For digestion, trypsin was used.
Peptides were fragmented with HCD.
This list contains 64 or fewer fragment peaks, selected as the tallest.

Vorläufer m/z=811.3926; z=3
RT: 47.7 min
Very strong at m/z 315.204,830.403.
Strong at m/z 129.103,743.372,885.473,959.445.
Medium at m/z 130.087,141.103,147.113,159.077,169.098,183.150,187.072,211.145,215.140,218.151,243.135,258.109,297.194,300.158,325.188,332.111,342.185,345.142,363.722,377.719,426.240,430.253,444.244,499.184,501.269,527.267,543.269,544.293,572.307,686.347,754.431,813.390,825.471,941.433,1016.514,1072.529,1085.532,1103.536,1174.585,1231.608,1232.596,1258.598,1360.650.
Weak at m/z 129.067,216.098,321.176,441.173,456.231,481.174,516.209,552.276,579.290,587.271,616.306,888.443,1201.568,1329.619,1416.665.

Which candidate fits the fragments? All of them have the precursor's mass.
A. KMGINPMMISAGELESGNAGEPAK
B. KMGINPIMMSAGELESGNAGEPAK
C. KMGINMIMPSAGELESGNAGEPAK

Answer: B, KMGINPIMMSAGELESGNAGEPAK. How many b and y ions does each candidate match? 25 for A, 27 for B and 24 for C.

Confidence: 99%
Fragment ions: 147.113 is y1, 218.151 is y2, 315.204 is y3, 444.244 is y4, 501.269 is y5, 572.307 is y6, 686.347 is y7, 743.372 is y8, 830.403 is y9, 959.445 is y10, 1072.529 is y11, 1201.568 is y12, 1258.598 is y13, 1416.665 is y15, 430.253 is b4, 544.293 is b5, 321.176 is b6^2, 754.431 is b7, 377.719 is b7^2, 885.473 is b8, 1016.514 is b9, 1103.536 is b10, 552.276 is b10^2, 1174.585 is b11, 1231.608 is b12, 616.306 is b12^2, 1360.650 is b13, 129.103 is y1-H2O, 130.087 is y1-NH3, 297.194 is y3-H2O, 426.240 is y4-H2O, 941.433 is y10-H2O, 527.267 is b5-NH3, 1085.532 is b10-H2O, 543.269 is b10-H2O^2, 129.067 is internal AG, 141.103 is internal PA-CO, 159.077 is internal SA, 169.098 is internal PA, 183.150 is internal PI-CO, 187.072 is internal GE, 211.145 is internal PI, 215.140 is internal EL-CO, 216.098 is internal SAG, 243.135 is internal EL, 258.109 is internal AGE, 300.158 is internal GEL, 325.188 is internal INP, 342.185 is internal PIM, 345.142 is internal SAGE, 456.231 is internal NPIM